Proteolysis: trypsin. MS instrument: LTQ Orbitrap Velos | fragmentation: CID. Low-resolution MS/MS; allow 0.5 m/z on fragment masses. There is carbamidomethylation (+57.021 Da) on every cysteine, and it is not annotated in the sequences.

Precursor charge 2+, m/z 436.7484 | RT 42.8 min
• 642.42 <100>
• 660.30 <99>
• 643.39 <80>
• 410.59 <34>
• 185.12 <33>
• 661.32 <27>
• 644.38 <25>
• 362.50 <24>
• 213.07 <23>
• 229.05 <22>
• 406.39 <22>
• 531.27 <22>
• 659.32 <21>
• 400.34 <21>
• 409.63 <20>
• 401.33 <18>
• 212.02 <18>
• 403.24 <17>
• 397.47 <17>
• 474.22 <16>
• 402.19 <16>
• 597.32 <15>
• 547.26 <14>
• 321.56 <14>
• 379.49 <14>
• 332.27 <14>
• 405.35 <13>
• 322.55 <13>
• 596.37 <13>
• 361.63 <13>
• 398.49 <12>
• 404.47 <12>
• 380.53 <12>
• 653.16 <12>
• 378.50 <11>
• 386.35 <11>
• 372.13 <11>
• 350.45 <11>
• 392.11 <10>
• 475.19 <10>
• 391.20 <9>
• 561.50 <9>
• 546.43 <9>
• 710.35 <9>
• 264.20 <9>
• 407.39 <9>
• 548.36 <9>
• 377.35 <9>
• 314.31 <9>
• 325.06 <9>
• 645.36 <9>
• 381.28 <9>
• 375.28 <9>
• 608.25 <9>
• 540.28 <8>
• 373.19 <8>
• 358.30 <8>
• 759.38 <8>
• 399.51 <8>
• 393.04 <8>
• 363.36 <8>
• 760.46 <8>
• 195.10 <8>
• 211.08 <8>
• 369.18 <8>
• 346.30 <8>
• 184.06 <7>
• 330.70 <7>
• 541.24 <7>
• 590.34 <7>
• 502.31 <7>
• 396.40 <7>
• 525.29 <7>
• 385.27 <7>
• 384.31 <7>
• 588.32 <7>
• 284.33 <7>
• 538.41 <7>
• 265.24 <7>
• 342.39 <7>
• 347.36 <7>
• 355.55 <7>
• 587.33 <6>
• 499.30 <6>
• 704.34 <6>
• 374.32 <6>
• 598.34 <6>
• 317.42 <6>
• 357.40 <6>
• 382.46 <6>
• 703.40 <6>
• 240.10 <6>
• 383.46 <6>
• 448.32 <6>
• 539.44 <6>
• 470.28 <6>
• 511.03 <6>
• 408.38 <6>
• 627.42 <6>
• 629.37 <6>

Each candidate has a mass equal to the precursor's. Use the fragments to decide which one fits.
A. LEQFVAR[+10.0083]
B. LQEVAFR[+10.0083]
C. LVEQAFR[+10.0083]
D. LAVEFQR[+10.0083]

LVEQAFR[+10.0083] (C). Matched b and y ions per candidate: 5 for A, 8 for B, 12 for C and 4 for D.

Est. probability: 99%
Annotated peaks: 332.27 [y(2)], 403.24 [y(3)], 531.27 [y(4)], 660.30 [y(5)], 759.38 [y(6)], 213.07 [b(2)], 470.28 [b(4)], 195.10 [b(2)-H2O], 185.12 [y(1) or a(2)], 661.32 [y(5) M+1]